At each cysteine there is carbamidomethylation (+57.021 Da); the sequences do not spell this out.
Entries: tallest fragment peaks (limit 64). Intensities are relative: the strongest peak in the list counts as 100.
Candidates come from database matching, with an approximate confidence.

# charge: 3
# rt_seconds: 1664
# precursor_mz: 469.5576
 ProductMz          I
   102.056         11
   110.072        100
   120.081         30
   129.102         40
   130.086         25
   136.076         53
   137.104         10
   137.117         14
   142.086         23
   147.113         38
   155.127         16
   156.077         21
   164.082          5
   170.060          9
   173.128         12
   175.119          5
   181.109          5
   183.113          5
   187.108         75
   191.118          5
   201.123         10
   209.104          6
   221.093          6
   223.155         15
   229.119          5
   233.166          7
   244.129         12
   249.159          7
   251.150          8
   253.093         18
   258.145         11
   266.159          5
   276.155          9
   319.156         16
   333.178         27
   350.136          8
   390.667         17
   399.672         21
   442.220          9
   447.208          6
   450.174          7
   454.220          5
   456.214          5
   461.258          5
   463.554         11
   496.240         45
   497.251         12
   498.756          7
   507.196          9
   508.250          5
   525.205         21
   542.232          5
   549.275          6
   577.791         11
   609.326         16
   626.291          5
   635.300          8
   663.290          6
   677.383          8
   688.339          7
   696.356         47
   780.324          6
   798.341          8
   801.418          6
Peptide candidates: {"HN[Deamidated]GTGDKSIYGEK": "99%"}
PTMs: deamidation on N2; Chemical formula: C59H91N17O23; Theoretical neutral mass: 1405.6474 Da; Cleavages seen: 10 of 12; Protein match: Peptidyl-prolyl cis-trans isomerase A-like 4A (PPIAL4A, Q9Y536); Neutral mass: 1405.651 Da; Order taken from the database: G5-K7
Interpreted peaks: immonium H (110.072) | immonium Y (136.076) | y6 (696.356) | y4 (496.240) | y1-18 (129.102) | y1 (147.113) | y3 (333.178) | y1-17 (130.086) | b8^2 (399.672) | b2 (253.093) | b8-18^2 (390.667) | y5 (609.326) | int. DK (244.129) | int. SI-28 (173.128) | p-18^3 (463.554) | y2-18 (258.145) | immonium E (102.056) | y11^2 (577.791) | int. SI (201.123) | y2 (276.155) | y12^2 (635.300) | int. YGE (350.136) | b8 (798.341) | b5-18 (450.174) | y9^2 (498.756) | y10^2 (549.275) | int. YG (221.093) | b8-18 (780.324) | b9-18^2 (447.208) | int. SI-18 (183.113) | b9^2 (456.214) | y12-18^2 (626.291)

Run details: Taxon: Homo sapiens. Experimental condition: material: formalin-fixed paraffin-embedded tumor tissue; clinical group: diffuse large B-cell lymphoma; mixed: patient tumor and super-SILAC cell line standard; extract: tryptic peptides, strong anion exchange fractionation. Enzymatic digestion was performed using trypsin. The technique used to fragment the peptides was HCD.